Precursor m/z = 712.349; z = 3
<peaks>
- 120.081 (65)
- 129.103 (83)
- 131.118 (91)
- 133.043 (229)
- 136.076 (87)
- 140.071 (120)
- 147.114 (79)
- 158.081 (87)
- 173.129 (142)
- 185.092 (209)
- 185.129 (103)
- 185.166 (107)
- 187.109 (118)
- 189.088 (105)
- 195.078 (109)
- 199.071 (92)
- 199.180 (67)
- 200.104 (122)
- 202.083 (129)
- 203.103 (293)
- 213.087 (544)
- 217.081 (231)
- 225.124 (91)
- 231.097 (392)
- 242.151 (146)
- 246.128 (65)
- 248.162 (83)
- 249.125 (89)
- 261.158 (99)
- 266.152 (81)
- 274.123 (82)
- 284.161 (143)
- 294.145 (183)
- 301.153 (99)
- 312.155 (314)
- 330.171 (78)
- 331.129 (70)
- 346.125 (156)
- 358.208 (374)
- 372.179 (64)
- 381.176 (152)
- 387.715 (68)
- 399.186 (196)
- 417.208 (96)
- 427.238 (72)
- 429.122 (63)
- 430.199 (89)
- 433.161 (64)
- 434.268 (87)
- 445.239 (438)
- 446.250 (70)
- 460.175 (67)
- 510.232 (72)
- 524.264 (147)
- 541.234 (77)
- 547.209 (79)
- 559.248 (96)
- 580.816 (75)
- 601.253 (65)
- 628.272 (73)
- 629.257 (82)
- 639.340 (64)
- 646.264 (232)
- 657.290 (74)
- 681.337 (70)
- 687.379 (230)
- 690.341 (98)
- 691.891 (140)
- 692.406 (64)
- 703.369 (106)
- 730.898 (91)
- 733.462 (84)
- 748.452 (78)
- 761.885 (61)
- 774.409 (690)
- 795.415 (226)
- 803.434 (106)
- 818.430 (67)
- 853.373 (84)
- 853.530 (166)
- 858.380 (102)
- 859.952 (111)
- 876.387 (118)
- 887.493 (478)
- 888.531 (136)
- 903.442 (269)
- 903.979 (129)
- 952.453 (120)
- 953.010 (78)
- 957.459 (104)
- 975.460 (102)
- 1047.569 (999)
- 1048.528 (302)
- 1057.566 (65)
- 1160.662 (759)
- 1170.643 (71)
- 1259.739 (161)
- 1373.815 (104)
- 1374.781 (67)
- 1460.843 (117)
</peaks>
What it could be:
  ETVSEESNVLC(cam)LSK(gg)SPNK: 99%
Matched intensity: 58%
Neutral mass: 2134.025 Da
Residues whose order the peaks leave open: E1-T2, S7-N8
Ion assignments:
y1 147.114
y2 261.158
y3 358.208
y4 445.239
y5 687.379
y6 774.409
y6++ 387.715
y7 887.493
y8 1047.569
y8++ 524.264
y9 1160.662
y9++ 580.816
y10 1259.739
y12++ 730.898
y13++ 795.415
y14++ 859.952
y15++ 903.442
y16++ 953.010
b2 231.097
b3 330.171
b4 417.208
b8 876.387
b9 975.460
y1-H2O 129.103
y4-H2O 427.238
b2-H2O 213.087
b3-H2O 312.155
b4-H2O 399.186
b6-H2O 657.290
b8-H2O 858.380
b9-H2O 957.459
a2 203.103
int(SNV) 301.153
int(ESN) 331.129
int(SEE) 346.125
int(ESNV) 430.199
int(SEES) 433.161
int(EESN) 460.175
immonium C(cam) 133.043
y4 13C 446.250

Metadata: The sample was prepared from Homo sapiens. Recorded for this sample: material: kidney cells; treatment: proteasome inhibitor MG132; dose: 1 mM; time: 16 hours; medium: SILAC DMEM with 10% dialyzed fetal bovine serum; extract: K-ε-GG ubiquitin remnant peptide enrichment; method: SILAC (heavy Arg10/Lys6 vs light), Orbitrap Elite; silac mix: ASB11 overexpression (heavy) vs empty vector (light). Digest: trypsin. The fragmentation method was HCD.